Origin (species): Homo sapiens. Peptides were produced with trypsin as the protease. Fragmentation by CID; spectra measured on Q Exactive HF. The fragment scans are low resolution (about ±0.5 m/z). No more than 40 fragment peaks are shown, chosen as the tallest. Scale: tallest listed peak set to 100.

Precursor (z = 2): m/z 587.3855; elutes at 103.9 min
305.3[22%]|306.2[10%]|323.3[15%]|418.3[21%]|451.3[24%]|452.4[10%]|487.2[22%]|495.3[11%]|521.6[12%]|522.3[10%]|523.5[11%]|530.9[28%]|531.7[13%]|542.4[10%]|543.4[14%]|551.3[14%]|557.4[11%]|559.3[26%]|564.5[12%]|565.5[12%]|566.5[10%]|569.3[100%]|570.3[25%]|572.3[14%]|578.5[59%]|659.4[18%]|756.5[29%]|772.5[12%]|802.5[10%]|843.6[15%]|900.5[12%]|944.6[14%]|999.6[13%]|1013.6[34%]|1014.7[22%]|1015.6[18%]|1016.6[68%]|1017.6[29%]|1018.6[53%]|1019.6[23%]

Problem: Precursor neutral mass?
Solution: Result 1172.756 Da; calc: (m/z − 1.00728) × 2.

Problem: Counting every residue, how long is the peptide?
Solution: Its length is 8 residues.

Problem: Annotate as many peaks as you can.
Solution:
| m/z | ion |
|---|---|
| 756.5 | y7 |
| 418.3 | b1 |
| 659.4 | b3 |
| 772.5 | b4 |
| 843.6 | b5 |
| 900.5 | b6 |
| 999.6 | b7 |
| 578.5 | prec-H2O++ |

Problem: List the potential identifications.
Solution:
#1 (tmtpro)-LLQLAGVR | 98%